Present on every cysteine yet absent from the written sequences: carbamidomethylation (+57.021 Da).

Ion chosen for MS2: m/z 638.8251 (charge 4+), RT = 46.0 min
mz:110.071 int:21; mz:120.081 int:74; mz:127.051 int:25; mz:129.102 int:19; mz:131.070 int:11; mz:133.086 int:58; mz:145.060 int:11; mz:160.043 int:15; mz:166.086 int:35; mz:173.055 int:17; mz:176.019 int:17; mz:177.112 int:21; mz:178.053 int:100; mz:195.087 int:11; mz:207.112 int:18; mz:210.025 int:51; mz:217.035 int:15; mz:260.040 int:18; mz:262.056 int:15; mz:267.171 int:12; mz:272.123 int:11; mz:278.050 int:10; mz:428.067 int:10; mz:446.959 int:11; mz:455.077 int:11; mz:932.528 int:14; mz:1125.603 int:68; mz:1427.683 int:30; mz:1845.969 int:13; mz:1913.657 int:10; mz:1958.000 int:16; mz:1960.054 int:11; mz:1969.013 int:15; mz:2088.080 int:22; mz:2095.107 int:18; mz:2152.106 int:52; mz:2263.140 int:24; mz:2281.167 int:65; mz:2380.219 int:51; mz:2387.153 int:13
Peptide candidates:
- GDVEGHLSFLEKDLRDKVNSFF | probable, 90%
Mods: none
Calculated monoisotopic mass: 2551.2707 Da
Mass error: +0.2 ppm
Share of listed intensity explained: 50%
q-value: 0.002
Protein: Apolipoprotein A-IV (APOA4, P06727)
Organism: Homo sapiens
Peak labels: imm. F (120.081), y9 (1125.603), y19 (2281.167), y18 (2152.106), y20 (2380.219), y1 (166.086), b13 (1427.683), y19-18 (2263.140), imm. H (110.071), y17 (2095.107), b2 (173.055), y16 (1958.000), b21 (2387.153), a2 (145.060), internal-GH (195.087), b3 (272.123)

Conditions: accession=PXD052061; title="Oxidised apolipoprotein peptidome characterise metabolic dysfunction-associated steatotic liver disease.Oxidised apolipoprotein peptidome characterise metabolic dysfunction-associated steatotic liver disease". organism=Homo sapiens. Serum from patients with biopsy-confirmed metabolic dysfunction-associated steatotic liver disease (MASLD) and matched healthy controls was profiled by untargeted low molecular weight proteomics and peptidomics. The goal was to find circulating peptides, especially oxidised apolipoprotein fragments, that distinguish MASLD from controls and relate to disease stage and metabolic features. Proteolytic digestion was not part of the sample preparation. Spectrometer: Q Exactive.